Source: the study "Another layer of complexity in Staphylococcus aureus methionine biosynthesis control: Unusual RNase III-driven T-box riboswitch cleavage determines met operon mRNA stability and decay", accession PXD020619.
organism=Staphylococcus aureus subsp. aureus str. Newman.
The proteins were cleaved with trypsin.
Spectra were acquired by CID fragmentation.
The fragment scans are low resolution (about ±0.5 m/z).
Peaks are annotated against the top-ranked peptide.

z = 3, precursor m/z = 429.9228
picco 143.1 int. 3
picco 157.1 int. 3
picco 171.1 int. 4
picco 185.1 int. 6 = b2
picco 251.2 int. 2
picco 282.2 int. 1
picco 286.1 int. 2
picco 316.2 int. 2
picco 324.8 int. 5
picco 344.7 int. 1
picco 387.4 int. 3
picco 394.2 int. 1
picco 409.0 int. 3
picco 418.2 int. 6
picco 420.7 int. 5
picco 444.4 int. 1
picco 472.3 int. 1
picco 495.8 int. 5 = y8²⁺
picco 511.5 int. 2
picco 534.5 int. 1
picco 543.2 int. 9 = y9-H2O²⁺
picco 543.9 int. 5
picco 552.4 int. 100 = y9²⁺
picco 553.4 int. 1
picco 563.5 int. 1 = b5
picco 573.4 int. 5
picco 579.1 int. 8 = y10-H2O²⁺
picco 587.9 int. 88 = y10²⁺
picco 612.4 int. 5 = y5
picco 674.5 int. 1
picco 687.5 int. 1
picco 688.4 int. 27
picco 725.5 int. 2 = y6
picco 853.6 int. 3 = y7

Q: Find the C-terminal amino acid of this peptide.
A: Lysine (K)

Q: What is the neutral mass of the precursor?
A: Take the m/z, subtract 1.00728, multiply what remains by 3, and you get 1286.747 Da.

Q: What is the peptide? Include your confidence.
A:
#1 IALHQLTENIK[Label:13C(6)15N(2)], probability 0.99

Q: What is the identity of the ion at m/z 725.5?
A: m/z 725.5, ion y6, the last 6 residues (LTENIK), charge 1+.